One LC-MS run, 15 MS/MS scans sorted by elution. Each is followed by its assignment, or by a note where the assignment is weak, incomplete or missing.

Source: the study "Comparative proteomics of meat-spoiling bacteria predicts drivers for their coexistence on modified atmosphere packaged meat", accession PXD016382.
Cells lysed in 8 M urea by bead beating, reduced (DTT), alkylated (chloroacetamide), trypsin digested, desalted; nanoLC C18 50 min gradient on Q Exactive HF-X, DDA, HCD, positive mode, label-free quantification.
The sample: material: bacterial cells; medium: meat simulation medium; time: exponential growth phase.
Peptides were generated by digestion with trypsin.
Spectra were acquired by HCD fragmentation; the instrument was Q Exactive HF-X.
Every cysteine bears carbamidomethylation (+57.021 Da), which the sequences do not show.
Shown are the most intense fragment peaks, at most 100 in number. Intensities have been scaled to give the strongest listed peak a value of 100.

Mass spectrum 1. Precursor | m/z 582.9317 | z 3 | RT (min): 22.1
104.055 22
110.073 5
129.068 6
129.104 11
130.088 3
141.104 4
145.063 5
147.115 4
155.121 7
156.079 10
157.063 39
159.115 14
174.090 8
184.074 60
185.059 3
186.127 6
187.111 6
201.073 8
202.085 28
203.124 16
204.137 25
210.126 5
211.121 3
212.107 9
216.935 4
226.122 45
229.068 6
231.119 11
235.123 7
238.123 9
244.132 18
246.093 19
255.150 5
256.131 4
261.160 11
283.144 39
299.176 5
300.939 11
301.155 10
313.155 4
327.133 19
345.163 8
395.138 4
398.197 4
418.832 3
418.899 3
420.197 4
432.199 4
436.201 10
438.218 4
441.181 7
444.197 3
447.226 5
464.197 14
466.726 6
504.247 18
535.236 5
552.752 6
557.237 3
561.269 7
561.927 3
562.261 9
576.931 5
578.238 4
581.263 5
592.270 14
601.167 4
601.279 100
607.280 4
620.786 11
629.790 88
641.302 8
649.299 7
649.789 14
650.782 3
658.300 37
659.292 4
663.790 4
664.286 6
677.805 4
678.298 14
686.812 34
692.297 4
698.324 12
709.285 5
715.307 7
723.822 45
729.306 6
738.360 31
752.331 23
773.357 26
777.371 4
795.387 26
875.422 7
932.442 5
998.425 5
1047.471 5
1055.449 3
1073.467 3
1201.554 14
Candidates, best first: not identified
Measured neutral mass: 1745.773 Da

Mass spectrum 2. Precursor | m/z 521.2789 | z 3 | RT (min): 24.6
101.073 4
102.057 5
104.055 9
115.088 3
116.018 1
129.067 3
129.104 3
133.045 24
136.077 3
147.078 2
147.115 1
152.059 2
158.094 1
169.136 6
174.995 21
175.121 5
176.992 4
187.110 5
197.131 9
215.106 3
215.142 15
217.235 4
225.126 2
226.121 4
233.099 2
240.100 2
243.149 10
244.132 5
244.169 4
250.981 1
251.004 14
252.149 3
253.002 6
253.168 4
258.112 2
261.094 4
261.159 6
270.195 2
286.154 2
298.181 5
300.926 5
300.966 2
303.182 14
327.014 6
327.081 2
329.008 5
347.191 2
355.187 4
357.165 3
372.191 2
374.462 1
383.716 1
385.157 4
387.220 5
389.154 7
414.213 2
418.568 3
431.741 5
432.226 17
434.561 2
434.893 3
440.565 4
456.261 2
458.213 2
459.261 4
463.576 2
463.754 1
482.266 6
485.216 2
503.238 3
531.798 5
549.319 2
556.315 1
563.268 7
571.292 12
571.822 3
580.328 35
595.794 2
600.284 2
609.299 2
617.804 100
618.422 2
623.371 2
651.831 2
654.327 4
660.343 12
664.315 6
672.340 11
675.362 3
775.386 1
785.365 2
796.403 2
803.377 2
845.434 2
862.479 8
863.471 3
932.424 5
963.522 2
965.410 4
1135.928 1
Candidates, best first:
1. EICPVTPHNRNPK | 0.90
Matched intensity: 25%; Measured neutral mass: 1560.815 Da; Residues the ladder does not order: E1-I2, P7-N11
Assignments:
- y10++, 580.328
- C(cam) immonium, 133.045
- a2, 215.142
- y11++, 660.343
- y7, 862.479
- y8++, 482.266
- y7++, 431.741
- a1, 102.057
- y9++, 531.798
- y10+++, 387.220
- b3-H2O, 385.157
- y2, 244.169
- y11+++, 440.565
- y1-H2O, 129.104
- y11-NH3++, 651.831
- y8, 963.522
- b2-H2O, 225.126
- y1, 147.115

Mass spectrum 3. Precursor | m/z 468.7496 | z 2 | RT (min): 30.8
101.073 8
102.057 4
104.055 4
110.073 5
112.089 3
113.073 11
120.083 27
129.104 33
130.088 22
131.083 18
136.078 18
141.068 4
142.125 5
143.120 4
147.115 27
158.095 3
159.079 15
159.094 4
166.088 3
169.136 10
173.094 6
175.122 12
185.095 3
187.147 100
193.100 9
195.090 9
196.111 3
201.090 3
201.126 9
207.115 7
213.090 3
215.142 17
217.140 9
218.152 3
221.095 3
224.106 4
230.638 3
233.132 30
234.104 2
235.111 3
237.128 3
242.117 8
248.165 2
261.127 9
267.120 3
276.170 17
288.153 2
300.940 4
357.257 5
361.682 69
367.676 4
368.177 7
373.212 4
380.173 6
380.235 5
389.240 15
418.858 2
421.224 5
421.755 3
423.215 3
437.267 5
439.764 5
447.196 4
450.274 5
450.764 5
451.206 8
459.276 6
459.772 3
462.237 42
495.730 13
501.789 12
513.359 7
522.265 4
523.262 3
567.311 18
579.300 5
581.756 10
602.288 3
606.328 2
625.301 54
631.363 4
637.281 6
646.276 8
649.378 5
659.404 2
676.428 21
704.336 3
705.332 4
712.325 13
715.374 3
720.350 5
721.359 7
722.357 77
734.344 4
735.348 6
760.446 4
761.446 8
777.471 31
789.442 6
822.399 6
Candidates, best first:
1. TIPYGETR | 0.80
Measured neutral mass: 935.485 Da
Assignments:
- a2, 187.147
- y6, 722.357
- y6++, 361.682
- y5, 625.301
- y4, 462.237
- Y immonium, 136.078
- y2, 276.170
- b2, 215.142
- y1, 175.122
- E immonium, 102.057
- internal-PYGE, 447.196
- y6-NH3, 705.332
- y1-NH3, 158.095
- R-NH3 immonium, 112.089

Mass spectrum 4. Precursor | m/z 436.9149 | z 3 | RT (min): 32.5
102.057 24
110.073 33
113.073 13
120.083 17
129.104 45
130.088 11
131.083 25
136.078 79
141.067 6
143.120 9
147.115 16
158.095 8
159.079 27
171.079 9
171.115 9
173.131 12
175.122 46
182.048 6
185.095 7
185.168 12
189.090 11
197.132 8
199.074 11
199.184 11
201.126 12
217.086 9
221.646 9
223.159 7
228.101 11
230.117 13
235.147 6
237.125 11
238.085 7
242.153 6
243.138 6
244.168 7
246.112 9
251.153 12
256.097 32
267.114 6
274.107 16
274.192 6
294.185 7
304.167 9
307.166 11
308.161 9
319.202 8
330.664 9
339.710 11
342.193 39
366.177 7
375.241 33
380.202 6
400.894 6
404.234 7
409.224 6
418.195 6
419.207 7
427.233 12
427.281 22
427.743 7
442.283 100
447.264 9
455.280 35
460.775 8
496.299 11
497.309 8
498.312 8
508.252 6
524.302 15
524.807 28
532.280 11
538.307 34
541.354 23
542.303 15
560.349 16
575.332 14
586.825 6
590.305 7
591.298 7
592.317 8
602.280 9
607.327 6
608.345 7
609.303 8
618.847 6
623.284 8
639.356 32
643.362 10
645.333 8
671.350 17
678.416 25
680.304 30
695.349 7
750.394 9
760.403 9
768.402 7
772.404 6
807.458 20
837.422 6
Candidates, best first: unassigned
Measured neutral mass: 1307.723 Da

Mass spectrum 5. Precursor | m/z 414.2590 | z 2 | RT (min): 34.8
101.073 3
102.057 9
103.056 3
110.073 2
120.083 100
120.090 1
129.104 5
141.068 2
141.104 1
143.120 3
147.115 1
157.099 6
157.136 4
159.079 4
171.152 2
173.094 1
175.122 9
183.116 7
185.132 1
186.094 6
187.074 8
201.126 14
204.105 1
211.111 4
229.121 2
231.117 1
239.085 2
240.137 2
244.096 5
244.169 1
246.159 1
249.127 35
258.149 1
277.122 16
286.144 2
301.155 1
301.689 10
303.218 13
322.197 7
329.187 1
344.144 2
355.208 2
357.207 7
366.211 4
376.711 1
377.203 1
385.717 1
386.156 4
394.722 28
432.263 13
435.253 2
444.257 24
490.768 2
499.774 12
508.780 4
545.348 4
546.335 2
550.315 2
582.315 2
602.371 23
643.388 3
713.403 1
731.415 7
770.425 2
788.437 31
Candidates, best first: no peptide assigned
Measured neutral mass: 826.503 Da

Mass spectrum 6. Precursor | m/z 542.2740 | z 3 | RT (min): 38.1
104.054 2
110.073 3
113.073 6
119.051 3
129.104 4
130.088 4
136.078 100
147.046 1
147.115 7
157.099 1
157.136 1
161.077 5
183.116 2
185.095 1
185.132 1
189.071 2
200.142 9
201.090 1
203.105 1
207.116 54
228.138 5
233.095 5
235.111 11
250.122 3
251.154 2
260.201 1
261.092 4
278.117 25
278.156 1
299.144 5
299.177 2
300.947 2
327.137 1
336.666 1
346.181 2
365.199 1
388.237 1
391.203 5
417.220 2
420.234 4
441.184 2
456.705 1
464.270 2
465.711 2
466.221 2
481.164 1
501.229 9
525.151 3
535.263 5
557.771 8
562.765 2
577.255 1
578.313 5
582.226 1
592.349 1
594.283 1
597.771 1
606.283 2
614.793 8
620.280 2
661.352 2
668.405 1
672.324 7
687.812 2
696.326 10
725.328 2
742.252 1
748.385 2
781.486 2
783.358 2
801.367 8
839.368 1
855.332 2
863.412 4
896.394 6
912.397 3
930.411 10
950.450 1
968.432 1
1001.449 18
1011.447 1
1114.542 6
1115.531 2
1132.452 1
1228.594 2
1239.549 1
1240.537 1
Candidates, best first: unidentified
Measured neutral mass: 1623.800 Da

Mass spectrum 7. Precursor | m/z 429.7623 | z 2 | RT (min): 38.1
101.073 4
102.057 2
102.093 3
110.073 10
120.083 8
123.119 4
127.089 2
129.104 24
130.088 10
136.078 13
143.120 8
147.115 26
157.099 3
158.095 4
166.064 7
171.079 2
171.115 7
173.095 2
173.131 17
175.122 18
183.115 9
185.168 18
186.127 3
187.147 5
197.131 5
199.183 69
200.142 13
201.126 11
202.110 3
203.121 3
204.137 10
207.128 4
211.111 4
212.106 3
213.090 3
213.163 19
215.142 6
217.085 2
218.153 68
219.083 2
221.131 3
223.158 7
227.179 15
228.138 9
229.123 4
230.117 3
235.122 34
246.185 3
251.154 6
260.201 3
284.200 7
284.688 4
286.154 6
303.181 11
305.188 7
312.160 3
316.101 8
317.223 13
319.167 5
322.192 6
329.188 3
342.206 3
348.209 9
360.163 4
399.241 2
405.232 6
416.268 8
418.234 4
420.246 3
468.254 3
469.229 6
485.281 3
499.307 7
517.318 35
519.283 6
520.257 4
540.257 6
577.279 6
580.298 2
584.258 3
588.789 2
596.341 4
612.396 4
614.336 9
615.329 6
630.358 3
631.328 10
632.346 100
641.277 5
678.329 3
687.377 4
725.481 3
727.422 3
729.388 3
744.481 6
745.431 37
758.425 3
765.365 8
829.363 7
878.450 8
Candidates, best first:
1. ILDTLGAR | 0.95
Matched intensity: 35%; Measured neutral mass: 857.510 Da; Residues the ladder does not order: G6-A7
Assignments:
- y6, 632.346
- a2, 199.183
- y7, 745.431
- y5, 517.318
- y1, 175.122
- b2, 227.179
- y3, 303.181
- y6-H2O, 614.336
- y4, 416.268
- y5-H2O, 499.307
- y3-NH3, 286.154
- y1-NH3, 158.095
- y7-H2O, 727.422
- b3, 342.206
- y4-NH3, 399.241

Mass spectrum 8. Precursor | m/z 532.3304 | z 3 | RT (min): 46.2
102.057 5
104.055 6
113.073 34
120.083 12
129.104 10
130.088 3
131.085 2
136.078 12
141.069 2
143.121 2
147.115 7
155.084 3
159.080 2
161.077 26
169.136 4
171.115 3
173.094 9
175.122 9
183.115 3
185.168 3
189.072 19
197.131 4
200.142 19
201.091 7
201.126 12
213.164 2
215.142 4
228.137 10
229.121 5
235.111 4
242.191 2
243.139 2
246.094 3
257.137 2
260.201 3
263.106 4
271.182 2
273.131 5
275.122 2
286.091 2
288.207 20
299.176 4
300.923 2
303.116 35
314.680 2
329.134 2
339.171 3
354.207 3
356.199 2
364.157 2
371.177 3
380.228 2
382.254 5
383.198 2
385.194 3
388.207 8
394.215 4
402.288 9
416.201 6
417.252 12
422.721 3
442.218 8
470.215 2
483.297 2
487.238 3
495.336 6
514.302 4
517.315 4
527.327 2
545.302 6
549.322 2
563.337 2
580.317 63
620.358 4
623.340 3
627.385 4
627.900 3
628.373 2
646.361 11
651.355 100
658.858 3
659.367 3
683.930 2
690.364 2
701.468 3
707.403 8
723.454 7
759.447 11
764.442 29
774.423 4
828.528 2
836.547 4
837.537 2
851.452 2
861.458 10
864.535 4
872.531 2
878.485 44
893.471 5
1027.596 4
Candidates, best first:
1. DIIKGPVILEDVRK | 0.90
Matched intensity: 13%; Measured neutral mass: 1593.969 Da; Residues the ladder does not order: D1-I2, P6-V7, V12-R13
Assignments:
- a2, 201.126
- y5, 646.361
- y6, 759.447
- y1-H2O, 129.104
- y3, 402.288
- b7, 723.454
- y1, 147.115
- b2, 229.121
- E immonium, 102.057
- y4, 517.315
- b8, 836.547
- y11++, 627.385
- y1-NH3, 130.088
- y10++, 563.337
- y12++, 683.930
- y6++, 380.228
- y7, 872.531
- b5, 527.327
- y5-H2O++, 314.680

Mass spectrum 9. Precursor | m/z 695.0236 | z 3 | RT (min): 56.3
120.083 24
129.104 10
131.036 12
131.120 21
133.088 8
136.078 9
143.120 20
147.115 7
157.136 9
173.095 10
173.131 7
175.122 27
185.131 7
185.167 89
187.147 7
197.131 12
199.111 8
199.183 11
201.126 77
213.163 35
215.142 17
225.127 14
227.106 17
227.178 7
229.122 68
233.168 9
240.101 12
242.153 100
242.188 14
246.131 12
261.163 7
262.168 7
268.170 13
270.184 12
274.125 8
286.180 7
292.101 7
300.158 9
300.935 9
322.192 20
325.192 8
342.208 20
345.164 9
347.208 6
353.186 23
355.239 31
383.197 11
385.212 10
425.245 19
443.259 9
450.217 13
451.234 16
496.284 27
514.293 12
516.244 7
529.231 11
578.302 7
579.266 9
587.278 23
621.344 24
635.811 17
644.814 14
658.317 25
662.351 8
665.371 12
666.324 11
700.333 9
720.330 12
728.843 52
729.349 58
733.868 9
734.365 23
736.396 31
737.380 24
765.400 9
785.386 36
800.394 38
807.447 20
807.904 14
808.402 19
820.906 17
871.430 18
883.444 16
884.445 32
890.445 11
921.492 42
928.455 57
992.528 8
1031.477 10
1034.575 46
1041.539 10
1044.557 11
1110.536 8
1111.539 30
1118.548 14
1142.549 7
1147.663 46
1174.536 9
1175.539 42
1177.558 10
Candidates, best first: not identified
Measured neutral mass: 2082.049 Da

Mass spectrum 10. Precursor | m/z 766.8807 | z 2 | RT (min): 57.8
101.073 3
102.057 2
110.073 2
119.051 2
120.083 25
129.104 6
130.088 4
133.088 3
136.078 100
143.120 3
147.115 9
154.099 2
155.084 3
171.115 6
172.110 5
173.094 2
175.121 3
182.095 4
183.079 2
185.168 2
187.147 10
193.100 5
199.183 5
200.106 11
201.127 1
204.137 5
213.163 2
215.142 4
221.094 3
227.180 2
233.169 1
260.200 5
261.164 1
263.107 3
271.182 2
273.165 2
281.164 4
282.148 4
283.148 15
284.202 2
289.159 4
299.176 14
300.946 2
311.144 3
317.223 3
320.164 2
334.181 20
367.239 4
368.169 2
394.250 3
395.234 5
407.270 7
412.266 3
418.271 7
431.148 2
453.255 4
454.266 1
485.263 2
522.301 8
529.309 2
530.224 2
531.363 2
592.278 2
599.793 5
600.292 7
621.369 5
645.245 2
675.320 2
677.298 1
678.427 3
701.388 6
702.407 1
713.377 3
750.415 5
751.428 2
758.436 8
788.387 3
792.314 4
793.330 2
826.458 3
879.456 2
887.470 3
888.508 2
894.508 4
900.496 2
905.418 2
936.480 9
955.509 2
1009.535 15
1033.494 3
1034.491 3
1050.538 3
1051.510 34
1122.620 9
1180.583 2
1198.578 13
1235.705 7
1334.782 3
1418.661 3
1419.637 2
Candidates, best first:
1. TAFYYWPNAMIR | 0.55
Measured neutral mass: 1531.747 Da
Assignments:
- Y immonium, 136.078
- F immonium, 120.083
- y6, 701.388
- b2-H2O, 155.084
- y8-NH3 M+1, 1034.491
- y8, 1050.538
- y1, 175.121
- y7, 887.470
- y8-NH3, 1033.494
- b2, 173.094
- b3, 320.164
- y2-NH3, 271.182
Probably mixed in: QAVLIDSEFITLGK/2 at m/z 767.44, with y1 147.115, b2 200.106, y2 204.137, b3 299.176, y3 317.223, y4 418.271, y6 678.427, y8 894.508, y9 1009.535, y10 1122.620, y11 1235.705, y12 1334.782

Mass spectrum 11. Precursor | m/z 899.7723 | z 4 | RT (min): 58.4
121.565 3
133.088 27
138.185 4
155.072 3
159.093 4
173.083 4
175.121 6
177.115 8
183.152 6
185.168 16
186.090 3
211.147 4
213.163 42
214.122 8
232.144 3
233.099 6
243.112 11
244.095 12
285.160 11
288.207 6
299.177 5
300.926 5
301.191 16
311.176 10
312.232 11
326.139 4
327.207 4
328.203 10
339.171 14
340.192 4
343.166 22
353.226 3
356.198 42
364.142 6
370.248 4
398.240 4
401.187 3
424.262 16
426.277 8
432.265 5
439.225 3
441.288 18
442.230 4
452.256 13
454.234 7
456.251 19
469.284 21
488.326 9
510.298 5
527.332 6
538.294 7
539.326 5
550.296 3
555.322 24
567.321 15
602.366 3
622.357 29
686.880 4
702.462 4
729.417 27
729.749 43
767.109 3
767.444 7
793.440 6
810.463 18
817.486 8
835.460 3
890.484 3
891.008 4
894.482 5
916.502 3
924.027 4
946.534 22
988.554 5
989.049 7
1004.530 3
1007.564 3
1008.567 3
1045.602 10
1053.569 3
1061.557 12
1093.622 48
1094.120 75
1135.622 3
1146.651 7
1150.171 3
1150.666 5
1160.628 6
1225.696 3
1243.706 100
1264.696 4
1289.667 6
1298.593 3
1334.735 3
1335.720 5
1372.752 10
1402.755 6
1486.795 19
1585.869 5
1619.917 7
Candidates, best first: unassigned
Measured neutral mass: 3595.060 Da

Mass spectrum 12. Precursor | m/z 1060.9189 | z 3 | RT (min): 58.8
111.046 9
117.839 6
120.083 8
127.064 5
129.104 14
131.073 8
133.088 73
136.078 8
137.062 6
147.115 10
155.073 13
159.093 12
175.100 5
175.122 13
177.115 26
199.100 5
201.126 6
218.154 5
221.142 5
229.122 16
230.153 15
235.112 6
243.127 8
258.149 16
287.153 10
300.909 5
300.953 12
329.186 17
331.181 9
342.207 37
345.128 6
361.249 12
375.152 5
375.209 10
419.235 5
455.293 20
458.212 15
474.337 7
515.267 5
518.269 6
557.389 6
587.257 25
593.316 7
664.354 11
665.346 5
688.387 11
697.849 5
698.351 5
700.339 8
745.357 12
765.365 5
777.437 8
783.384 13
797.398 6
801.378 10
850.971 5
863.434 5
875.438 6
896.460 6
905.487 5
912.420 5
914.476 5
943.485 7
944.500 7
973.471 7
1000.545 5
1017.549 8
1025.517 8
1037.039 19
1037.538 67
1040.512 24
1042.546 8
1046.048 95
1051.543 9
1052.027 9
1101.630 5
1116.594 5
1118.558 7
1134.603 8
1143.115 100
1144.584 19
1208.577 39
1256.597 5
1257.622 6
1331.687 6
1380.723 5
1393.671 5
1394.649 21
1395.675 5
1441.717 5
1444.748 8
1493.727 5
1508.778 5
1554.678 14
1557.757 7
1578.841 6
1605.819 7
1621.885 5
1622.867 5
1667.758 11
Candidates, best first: unassigned
Measured neutral mass: 3179.735 Da

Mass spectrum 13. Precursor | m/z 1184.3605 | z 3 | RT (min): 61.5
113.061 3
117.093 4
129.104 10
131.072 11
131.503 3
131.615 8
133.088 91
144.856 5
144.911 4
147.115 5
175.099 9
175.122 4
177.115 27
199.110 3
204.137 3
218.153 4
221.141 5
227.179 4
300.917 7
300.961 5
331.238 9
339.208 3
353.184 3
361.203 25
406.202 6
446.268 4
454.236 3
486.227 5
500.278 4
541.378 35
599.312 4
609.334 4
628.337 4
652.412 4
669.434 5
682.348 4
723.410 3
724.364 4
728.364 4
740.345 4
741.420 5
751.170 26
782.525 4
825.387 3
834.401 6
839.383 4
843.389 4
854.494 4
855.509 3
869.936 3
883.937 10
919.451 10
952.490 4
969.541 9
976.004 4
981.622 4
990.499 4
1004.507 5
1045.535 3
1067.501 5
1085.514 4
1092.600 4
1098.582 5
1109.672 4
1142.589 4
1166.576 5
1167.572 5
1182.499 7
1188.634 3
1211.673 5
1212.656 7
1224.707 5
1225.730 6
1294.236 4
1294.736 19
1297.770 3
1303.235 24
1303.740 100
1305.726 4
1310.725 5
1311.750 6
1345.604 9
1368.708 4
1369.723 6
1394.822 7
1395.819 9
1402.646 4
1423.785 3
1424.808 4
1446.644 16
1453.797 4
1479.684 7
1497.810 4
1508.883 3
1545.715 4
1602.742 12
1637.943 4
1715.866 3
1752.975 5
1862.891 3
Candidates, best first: unassigned
Measured neutral mass: 3550.060 Da

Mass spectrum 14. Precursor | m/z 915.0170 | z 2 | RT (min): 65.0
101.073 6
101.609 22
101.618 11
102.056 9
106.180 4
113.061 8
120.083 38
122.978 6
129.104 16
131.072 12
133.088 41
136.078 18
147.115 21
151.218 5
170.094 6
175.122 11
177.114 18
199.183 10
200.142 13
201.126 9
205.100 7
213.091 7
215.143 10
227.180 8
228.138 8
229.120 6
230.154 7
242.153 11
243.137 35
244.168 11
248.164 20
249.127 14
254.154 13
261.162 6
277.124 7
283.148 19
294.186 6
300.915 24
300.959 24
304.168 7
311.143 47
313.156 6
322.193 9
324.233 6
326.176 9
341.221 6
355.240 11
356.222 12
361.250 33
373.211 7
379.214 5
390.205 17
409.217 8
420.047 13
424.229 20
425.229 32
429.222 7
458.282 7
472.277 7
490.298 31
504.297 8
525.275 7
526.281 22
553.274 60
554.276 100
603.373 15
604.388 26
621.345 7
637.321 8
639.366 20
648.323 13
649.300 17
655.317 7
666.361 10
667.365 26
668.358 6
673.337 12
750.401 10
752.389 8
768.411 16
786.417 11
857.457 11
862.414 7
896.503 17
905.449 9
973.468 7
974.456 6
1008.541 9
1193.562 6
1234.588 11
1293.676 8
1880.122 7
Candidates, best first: none found
Measured neutral mass: 1828.019 Da

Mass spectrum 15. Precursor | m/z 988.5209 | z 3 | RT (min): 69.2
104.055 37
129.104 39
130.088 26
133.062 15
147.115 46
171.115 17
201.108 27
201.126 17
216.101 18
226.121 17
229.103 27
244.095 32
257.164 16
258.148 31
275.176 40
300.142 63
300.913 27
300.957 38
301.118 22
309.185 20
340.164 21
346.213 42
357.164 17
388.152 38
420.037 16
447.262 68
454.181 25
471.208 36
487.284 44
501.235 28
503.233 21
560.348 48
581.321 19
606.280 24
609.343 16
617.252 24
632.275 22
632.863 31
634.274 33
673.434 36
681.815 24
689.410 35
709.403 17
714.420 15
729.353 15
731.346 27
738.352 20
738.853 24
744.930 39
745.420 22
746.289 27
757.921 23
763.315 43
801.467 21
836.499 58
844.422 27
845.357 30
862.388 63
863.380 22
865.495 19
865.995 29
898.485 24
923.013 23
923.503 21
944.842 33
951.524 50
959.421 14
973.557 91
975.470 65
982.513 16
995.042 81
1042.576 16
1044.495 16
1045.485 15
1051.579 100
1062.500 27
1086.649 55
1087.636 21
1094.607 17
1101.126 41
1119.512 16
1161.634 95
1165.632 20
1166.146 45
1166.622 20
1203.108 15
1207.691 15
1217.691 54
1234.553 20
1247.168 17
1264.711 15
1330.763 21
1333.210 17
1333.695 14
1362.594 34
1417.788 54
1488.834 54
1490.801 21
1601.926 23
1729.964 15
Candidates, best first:
1. MPAGNYEVLSGNQIASLMLHYLLTAQK selected as M+1 | 0.90
Matched intensity: 56%; Measured neutral mass: 2962.541 Da (M+1 peak); Residues the ladder does not order: M1-P2
Assignments:
- y8, 973.557
- y4, 447.262
- b9, 975.470
- b3, 300.142
- b8, 862.388
- y7, 836.499
- y9, 1086.649
- y10, 1217.691
- y13, 1488.834
- y12, 1417.788
- y5, 560.348
- y1, 147.115
- y8++, 487.284
- b7, 763.315
- y3, 346.213
- y2, 275.176
- y1-H2O, 129.104
- y13++, 744.930
- M immonium, 104.055
- b5, 471.208
- y6, 673.434
- b6, 634.274
- y2-NH3, 258.148
- b8-NH3, 845.357
- y15++ M+1, 865.995
- b7-NH3, 746.289
- a2, 201.108
- b10, 1062.500
- b2, 229.103
- y1-NH3, 130.088
- b5-NH3, 454.181
- b6-NH3, 617.252
- a6, 606.280
- y14, 1601.926
- internal-PAGNYE, 632.275
- internal-PAGN, 340.164
- y14++, 801.467
- y11, 1330.763
- internal-PAGNY, 503.233
- y15++, 865.495
- y12++, 709.403
- internal-LS, 201.126
- internal-PAG, 226.121
- b4, 357.164
- y19-NH3++, 1042.576
- b10-H2O, 1044.495
- b11, 1119.512
- y10++, 609.343
- parent-NH3+++, 982.513
- y2-H2O, 257.164
- y15, 1729.964
- b10-NH3, 1045.485